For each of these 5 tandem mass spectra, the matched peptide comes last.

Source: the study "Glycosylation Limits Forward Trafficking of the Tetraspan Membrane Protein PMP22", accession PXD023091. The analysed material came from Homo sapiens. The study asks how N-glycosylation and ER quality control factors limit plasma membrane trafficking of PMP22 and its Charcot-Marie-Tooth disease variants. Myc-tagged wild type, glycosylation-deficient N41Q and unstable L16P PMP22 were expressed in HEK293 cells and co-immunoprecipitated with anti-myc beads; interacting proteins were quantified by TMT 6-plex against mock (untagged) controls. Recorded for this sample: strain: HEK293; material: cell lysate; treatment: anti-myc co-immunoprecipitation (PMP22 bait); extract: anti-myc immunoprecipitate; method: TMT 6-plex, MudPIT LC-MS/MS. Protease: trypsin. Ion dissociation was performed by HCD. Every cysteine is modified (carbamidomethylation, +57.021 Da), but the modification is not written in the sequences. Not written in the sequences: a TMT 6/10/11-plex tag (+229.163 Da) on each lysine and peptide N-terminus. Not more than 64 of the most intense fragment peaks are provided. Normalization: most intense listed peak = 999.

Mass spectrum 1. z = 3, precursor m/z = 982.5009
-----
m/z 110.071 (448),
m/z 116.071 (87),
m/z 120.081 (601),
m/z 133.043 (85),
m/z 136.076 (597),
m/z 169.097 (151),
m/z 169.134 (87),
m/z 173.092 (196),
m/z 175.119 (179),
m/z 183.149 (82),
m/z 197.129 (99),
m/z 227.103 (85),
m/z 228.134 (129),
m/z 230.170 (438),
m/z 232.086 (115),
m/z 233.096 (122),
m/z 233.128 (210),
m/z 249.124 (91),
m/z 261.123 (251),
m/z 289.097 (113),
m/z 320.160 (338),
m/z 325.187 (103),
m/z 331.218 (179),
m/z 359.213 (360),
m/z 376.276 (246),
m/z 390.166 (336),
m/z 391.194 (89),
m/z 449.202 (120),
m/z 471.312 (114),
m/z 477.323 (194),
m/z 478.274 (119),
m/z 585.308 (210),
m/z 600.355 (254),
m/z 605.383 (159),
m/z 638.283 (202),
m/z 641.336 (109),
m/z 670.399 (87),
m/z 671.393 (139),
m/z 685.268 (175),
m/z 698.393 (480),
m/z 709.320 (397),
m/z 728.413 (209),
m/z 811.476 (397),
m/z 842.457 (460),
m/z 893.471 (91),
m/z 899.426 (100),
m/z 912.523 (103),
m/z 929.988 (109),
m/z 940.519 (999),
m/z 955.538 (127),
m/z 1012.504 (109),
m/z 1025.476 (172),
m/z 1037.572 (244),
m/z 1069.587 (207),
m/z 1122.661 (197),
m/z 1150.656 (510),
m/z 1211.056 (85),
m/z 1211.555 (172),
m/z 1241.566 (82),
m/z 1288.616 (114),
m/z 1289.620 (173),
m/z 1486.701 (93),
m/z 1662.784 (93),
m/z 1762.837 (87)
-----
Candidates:
1) AGIEAGNINITSGEVFEIEEHISER as its M+2 isotope: 99%
Taxon: Homo sapiens
Marked peaks:
-----
m/z 110.071 (448) H immonium,
m/z 116.071 (87) unassigned,
m/z 120.081 (601) F immonium,
m/z 133.043 (85) unassigned,
m/z 136.076 (597) unassigned,
m/z 169.097 (151) unassigned,
m/z 169.134 (87) unassigned,
m/z 173.092 (196) unassigned,
m/z 175.119 (179) y1,
m/z 183.149 (82) unassigned,
m/z 197.129 (99) unassigned,
m/z 227.103 (85) unassigned,
m/z 228.134 (129) unassigned,
m/z 230.170 (438) intact tag,
m/z 232.086 (115) unassigned,
m/z 233.096 (122) unassigned,
m/z 233.128 (210) unassigned,
m/z 249.124 (91) unassigned,
m/z 261.123 (251) unassigned,
m/z 289.097 (113) unassigned,
m/z 320.160 (338) unassigned,
m/z 325.187 (103) unassigned,
m/z 331.218 (179) unassigned,
m/z 359.213 (360) unassigned,
m/z 376.276 (246) unassigned,
m/z 390.166 (336) unassigned,
m/z 391.194 (89) y3,
m/z 449.202 (120) unassigned,
m/z 471.312 (114) b3,
m/z 477.323 (194) unassigned,
m/z 478.274 (119) unassigned,
m/z 585.308 (210) unassigned,
m/z 600.355 (254) b4,
m/z 605.383 (159) unassigned,
m/z 638.283 (202) unassigned,
m/z 641.336 (109) y5,
m/z 670.399 (87) unassigned,
m/z 671.393 (139) b5,
m/z 685.268 (175) unassigned,
m/z 698.393 (480) unassigned,
m/z 709.320 (397) unassigned,
m/z 728.413 (209) b6,
m/z 811.476 (397) unassigned,
m/z 842.457 (460) b7,
m/z 893.471 (91) unassigned,
m/z 899.426 (100) y7,
m/z 912.523 (103) unassigned,
m/z 929.988 (109) unassigned,
m/z 940.519 (999) unassigned,
m/z 955.538 (127) b8,
m/z 1012.504 (109) y8,
m/z 1025.476 (172) unassigned,
m/z 1037.572 (244) unassigned,
m/z 1069.587 (207) b9,
m/z 1122.661 (197) unassigned,
m/z 1150.656 (510) unassigned,
m/z 1211.056 (85) unassigned,
m/z 1211.555 (172) unassigned,
m/z 1241.566 (82) unassigned,
m/z 1288.616 (114) y10,
m/z 1289.620 (173) y10 iso1,
m/z 1486.701 (93) unassigned,
m/z 1662.784 (93) unassigned,
m/z 1762.837 (87) unassigned
-----

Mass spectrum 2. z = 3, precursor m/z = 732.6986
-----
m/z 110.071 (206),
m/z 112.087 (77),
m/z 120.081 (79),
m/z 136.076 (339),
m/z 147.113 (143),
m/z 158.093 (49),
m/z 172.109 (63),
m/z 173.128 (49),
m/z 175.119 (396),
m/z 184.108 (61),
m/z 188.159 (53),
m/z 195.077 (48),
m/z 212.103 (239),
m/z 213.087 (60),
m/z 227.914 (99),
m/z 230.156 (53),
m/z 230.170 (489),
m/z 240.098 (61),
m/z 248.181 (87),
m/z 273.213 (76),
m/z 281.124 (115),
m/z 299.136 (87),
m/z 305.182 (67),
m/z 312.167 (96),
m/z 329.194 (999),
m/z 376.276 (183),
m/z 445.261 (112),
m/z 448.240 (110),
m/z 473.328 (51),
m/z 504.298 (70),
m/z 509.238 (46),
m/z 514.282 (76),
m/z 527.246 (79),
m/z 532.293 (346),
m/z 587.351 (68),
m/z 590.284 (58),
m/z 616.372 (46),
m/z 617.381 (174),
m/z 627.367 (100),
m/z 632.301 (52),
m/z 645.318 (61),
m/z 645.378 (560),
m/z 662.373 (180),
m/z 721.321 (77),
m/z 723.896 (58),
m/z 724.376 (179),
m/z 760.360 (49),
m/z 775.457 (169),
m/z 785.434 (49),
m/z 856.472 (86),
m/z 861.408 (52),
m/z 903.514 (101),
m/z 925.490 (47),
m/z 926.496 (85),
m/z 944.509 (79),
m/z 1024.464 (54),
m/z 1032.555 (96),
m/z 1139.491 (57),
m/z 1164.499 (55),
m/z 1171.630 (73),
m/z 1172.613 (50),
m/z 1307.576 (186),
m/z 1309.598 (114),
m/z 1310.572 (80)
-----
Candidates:
1) SQSLPNSLDYTQTSDPGR as its M+1 isotope: 99%
Taxon: Homo sapiens
Marked peaks:
-----
m/z 110.071 (206) unassigned,
m/z 112.087 (77) R-NH3 immonium,
m/z 120.081 (79) unassigned,
m/z 136.076 (339) Y immonium,
m/z 147.113 (143) unassigned,
m/z 158.093 (49) y1-NH3,
m/z 172.109 (63) unassigned,
m/z 173.128 (49) unassigned,
m/z 175.119 (396) y1,
m/z 184.108 (61) internal PN-CO,
m/z 188.159 (53) unassigned,
m/z 195.077 (48) unassigned,
m/z 212.103 (239) internal PN,
m/z 213.087 (60) internal DP,
m/z 227.914 (99) unassigned,
m/z 230.156 (53) unassigned,
m/z 230.170 (489) intact tag,
m/z 240.098 (61) unassigned,
m/z 248.181 (87) unassigned,
m/z 273.213 (76) unassigned,
m/z 281.124 (115) internal PNS-H2O,
m/z 299.136 (87) internal PNS,
m/z 305.182 (67) unassigned,
m/z 312.167 (96) y3-NH3,
m/z 329.194 (999) y3,
m/z 376.276 (183) unassigned,
m/z 445.261 (112) b2,
m/z 448.240 (110) unassigned,
m/z 473.328 (51) unassigned,
m/z 504.298 (70) a3,
m/z 509.238 (46) unassigned,
m/z 514.282 (76) b3-H2O,
m/z 527.246 (79) internal PNSLD,
m/z 532.293 (346) b3,
m/z 587.351 (68) unassigned,
m/z 590.284 (58) unassigned,
m/z 616.372 (46) unassigned,
m/z 617.381 (174) a4,
m/z 627.367 (100) b4-H2O,
m/z 632.301 (52) y6,
m/z 645.318 (61) unassigned,
m/z 645.378 (560) b4,
m/z 662.373 (180) unassigned,
m/z 721.321 (77) unassigned,
m/z 723.896 (58) unassigned,
m/z 724.376 (179) unassigned,
m/z 760.360 (49) y7,
m/z 775.457 (169) unassigned,
m/z 785.434 (49) unassigned,
m/z 856.472 (86) b6,
m/z 861.408 (52) y8,
m/z 903.514 (101) unassigned,
m/z 925.490 (47) b7-H2O,
m/z 926.496 (85) b7-H2O iso1,
m/z 944.509 (79) unassigned,
m/z 1024.464 (54) y9,
m/z 1032.555 (96) unassigned,
m/z 1139.491 (57) y10,
m/z 1164.499 (55) unassigned,
m/z 1171.630 (73) unassigned,
m/z 1172.613 (50) unassigned,
m/z 1307.576 (186) unassigned,
m/z 1309.598 (114) unassigned,
m/z 1310.572 (80) unassigned
-----

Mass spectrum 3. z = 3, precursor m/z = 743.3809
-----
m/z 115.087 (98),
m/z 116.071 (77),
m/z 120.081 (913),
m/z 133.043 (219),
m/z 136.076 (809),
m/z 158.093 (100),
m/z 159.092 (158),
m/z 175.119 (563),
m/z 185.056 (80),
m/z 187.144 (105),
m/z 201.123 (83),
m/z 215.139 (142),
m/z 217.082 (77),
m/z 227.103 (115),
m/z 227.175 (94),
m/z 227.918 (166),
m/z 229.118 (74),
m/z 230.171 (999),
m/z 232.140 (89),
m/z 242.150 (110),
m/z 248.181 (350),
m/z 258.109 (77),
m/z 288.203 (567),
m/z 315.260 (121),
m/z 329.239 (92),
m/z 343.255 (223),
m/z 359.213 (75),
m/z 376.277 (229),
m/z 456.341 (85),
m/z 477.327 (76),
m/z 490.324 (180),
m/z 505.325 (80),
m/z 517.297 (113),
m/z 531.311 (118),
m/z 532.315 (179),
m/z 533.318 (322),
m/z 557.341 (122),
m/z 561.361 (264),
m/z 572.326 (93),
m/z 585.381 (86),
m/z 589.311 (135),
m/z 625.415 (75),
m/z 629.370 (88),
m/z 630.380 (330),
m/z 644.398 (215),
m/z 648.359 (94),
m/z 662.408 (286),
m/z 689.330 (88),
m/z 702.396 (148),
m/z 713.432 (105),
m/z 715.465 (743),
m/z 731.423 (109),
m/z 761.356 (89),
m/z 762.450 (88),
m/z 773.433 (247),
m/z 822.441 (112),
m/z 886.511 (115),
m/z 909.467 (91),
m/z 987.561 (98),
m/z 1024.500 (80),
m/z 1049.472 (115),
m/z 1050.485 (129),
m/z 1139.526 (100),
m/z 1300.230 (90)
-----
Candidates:
1) LFATCSDDTTIALWDLR as its M+1 isotope: 99%
Taxon: Homo sapiens
Marked peaks:
-----
m/z 115.087 (98) unassigned,
m/z 116.071 (77) unassigned,
m/z 120.081 (913) F immonium,
m/z 133.043 (219) C(cam) immonium,
m/z 136.076 (809) unassigned,
m/z 158.093 (100) y1-NH3,
m/z 159.092 (158) W immonium,
m/z 175.119 (563) y1,
m/z 185.056 (80) unassigned,
m/z 187.144 (105) unassigned,
m/z 201.123 (83) unassigned,
m/z 215.139 (142) unassigned,
m/z 217.082 (77) unassigned,
m/z 227.103 (115) unassigned,
m/z 227.175 (94) unassigned,
m/z 227.918 (166) unassigned,
m/z 229.118 (74) unassigned,
m/z 230.171 (999) intact tag,
m/z 232.140 (89) unassigned,
m/z 242.150 (110) unassigned,
m/z 248.181 (350) unassigned,
m/z 258.109 (77) unassigned,
m/z 288.203 (567) y2,
m/z 315.260 (121) a1,
m/z 329.239 (92) unassigned,
m/z 343.255 (223) b1,
m/z 359.213 (75) unassigned,
m/z 376.277 (229) unassigned,
m/z 456.341 (85) unassigned,
m/z 477.327 (76) unassigned,
m/z 490.324 (180) b2,
m/z 505.325 (80) unassigned,
m/z 517.297 (113) unassigned,
m/z 531.311 (118) unassigned,
m/z 532.315 (179) unassigned,
m/z 533.318 (322) unassigned,
m/z 557.341 (122) unassigned,
m/z 561.361 (264) b3,
m/z 572.326 (93) unassigned,
m/z 585.381 (86) unassigned,
m/z 589.311 (135) y4,
m/z 625.415 (75) unassigned,
m/z 629.370 (88) unassigned,
m/z 630.380 (330) unassigned,
m/z 644.398 (215) b4-H2O,
m/z 648.359 (94) unassigned,
m/z 662.408 (286) b4,
m/z 689.330 (88) unassigned,
m/z 702.396 (148) y5,
m/z 713.432 (105) unassigned,
m/z 715.465 (743) unassigned,
m/z 731.423 (109) unassigned,
m/z 761.356 (89) unassigned,
m/z 762.450 (88) unassigned,
m/z 773.433 (247) y6,
m/z 822.441 (112) b5,
m/z 886.511 (115) y7,
m/z 909.467 (91) b6,
m/z 987.561 (98) y8,
m/z 1024.500 (80) b7,
m/z 1049.472 (115) unassigned,
m/z 1050.485 (129) unassigned,
m/z 1139.526 (100) b8,
m/z 1300.230 (90) unassigned
-----

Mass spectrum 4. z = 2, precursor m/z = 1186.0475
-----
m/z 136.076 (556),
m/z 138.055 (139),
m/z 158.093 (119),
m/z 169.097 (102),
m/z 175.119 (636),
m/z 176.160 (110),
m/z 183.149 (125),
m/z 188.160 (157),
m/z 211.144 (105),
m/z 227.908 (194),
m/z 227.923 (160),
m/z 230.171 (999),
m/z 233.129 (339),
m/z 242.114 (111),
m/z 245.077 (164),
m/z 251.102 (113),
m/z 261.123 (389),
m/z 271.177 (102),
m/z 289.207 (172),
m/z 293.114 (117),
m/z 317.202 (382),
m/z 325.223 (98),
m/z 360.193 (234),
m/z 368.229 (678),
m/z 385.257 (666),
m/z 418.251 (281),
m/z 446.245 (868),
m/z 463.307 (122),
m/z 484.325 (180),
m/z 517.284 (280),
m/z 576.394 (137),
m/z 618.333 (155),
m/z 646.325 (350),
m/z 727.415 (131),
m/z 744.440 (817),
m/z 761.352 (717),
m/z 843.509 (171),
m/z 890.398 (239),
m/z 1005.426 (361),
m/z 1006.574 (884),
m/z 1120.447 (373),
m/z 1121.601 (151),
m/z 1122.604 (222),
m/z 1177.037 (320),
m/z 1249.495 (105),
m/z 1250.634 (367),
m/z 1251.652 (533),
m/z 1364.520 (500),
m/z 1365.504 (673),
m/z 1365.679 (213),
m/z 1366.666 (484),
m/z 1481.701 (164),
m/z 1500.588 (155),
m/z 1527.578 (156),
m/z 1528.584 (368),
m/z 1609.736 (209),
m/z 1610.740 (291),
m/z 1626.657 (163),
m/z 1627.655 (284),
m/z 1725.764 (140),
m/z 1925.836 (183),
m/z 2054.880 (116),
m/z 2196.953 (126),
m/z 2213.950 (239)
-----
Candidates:
1) SEAEDEDDEDYVPYVPLR as its M+1 isotope: 99%
Taxon: Homo sapiens
Marked peaks:
-----
m/z 136.076 (556) Y immonium,
m/z 138.055 (139) unassigned,
m/z 158.093 (119) y1-NH3,
m/z 169.097 (102) unassigned,
m/z 175.119 (636) y1,
m/z 176.160 (110) unassigned,
m/z 183.149 (125) internal PL-CO,
m/z 188.160 (157) unassigned,
m/z 211.144 (105) internal PL,
m/z 227.908 (194) unassigned,
m/z 227.923 (160) unassigned,
m/z 230.171 (999) intact tag,
m/z 233.129 (339) internal PY-CO,
m/z 242.114 (111) unassigned,
m/z 245.077 (164) internal ED,
m/z 251.102 (113) unassigned,
m/z 261.123 (389) internal PY,
m/z 271.177 (102) y2-NH3,
m/z 289.207 (172) a1,
m/z 293.114 (117) unassigned,
m/z 317.202 (382) b1,
m/z 325.223 (98) unassigned,
m/z 360.193 (234) internal YVP,
m/z 368.229 (678) y3-NH3,
m/z 385.257 (666) y3,
m/z 418.251 (281) a2,
m/z 446.245 (868) b2,
m/z 463.307 (122) unassigned,
m/z 484.325 (180) y4,
m/z 517.284 (280) b3,
m/z 576.394 (137) unassigned,
m/z 618.333 (155) a4,
m/z 646.325 (350) b4,
m/z 727.415 (131) y6-NH3,
m/z 744.440 (817) y6,
m/z 761.352 (717) b5,
m/z 843.509 (171) y7,
m/z 890.398 (239) b6,
m/z 1005.426 (361) b7,
m/z 1006.574 (884) y8,
m/z 1120.447 (373) b8,
m/z 1121.601 (151) y9,
m/z 1122.604 (222) y9 iso1,
m/z 1177.037 (320) precursor-NH3^2,
m/z 1249.495 (105) b9,
m/z 1250.634 (367) y10,
m/z 1251.652 (533) unassigned,
m/z 1364.520 (500) b10,
m/z 1365.504 (673) unassigned,
m/z 1365.679 (213) y11,
m/z 1366.666 (484) unassigned,
m/z 1481.701 (164) unassigned,
m/z 1500.588 (155) unassigned,
m/z 1527.578 (156) b11,
m/z 1528.584 (368) b11 iso1,
m/z 1609.736 (209) y13,
m/z 1610.740 (291) y13 iso1,
m/z 1626.657 (163) b12,
m/z 1627.655 (284) b12 iso1,
m/z 1725.764 (140) unassigned,
m/z 1925.836 (183) unassigned,
m/z 2054.880 (116) unassigned,
m/z 2196.953 (126) unassigned,
m/z 2213.950 (239) unassigned
-----

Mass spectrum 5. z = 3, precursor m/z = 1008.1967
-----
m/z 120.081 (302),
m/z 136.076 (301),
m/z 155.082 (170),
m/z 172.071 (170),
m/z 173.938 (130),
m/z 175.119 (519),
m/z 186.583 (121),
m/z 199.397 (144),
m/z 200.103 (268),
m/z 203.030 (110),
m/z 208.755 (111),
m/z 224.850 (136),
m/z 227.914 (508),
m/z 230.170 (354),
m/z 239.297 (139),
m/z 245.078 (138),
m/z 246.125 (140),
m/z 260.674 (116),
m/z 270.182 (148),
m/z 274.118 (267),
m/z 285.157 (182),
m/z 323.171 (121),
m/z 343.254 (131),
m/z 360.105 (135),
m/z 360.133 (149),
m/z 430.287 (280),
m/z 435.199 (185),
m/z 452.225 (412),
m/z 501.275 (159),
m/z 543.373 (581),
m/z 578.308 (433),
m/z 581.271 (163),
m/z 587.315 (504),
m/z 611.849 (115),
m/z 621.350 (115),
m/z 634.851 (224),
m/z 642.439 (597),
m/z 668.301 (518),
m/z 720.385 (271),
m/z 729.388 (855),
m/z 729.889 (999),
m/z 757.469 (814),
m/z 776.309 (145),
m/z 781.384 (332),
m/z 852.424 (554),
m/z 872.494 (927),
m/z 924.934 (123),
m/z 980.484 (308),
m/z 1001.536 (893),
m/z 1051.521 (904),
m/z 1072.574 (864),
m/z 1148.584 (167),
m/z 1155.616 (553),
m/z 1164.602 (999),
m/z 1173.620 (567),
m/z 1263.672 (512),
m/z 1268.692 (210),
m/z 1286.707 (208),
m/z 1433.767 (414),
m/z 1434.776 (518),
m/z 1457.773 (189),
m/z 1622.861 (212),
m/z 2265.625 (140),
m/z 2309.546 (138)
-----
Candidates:
1) LSIVDDEATLNGMGLVIAQALSEYNR as its M+1 isotope: 99%
Taxon: Homo sapiens
Marked peaks:
-----
m/z 120.081 (302) unassigned,
m/z 136.076 (301) Y immonium,
m/z 155.082 (170) unassigned,
m/z 172.071 (170) internal NG,
m/z 173.938 (130) unassigned,
m/z 175.119 (519) y1,
m/z 186.583 (121) unassigned,
m/z 199.397 (144) unassigned,
m/z 200.103 (268) internal AQ,
m/z 203.030 (110) unassigned,
m/z 208.755 (111) unassigned,
m/z 224.850 (136) unassigned,
m/z 227.914 (508) unassigned,
m/z 230.170 (354) intact tag,
m/z 239.297 (139) unassigned,
m/z 245.078 (138) internal DE,
m/z 246.125 (140) unassigned,
m/z 260.674 (116) unassigned,
m/z 270.182 (148) internal GLV,
m/z 274.118 (267) unassigned,
m/z 285.157 (182) internal LNG,
m/z 323.171 (121) unassigned,
m/z 343.254 (131) b1,
m/z 360.105 (135) internal DDE,
m/z 360.133 (149) internal NGMG,
m/z 430.287 (280) b2,
m/z 435.199 (185) y3-NH3,
m/z 452.225 (412) y3,
m/z 501.275 (159) unassigned,
m/z 543.373 (581) b3,
m/z 578.308 (433) unassigned,
m/z 581.271 (163) y4,
m/z 587.315 (504) unassigned,
m/z 611.849 (115) unassigned,
m/z 621.350 (115) unassigned,
m/z 634.851 (224) unassigned,
m/z 642.439 (597) b4,
m/z 668.301 (518) y5,
m/z 720.385 (271) unassigned,
m/z 729.388 (855) unassigned,
m/z 729.889 (999) unassigned,
m/z 757.469 (814) b5,
m/z 776.309 (145) unassigned,
m/z 781.384 (332) y6,
m/z 852.424 (554) y7,
m/z 872.494 (927) b6,
m/z 924.934 (123) unassigned,
m/z 980.484 (308) y8,
m/z 1001.536 (893) b7,
m/z 1051.521 (904) y9,
m/z 1072.574 (864) b8,
m/z 1148.584 (167) unassigned,
m/z 1155.616 (553) b9-H2O,
m/z 1164.602 (999) y10,
m/z 1173.620 (567) b9,
m/z 1263.672 (512) y11,
m/z 1268.692 (210) b10-H2O,
m/z 1286.707 (208) b10,
m/z 1433.767 (414) y13,
m/z 1434.776 (518) y13 iso1,
m/z 1457.773 (189) b12,
m/z 1622.861 (212) unassigned,
m/z 2265.625 (140) unassigned,
m/z 2309.546 (138) unassigned
-----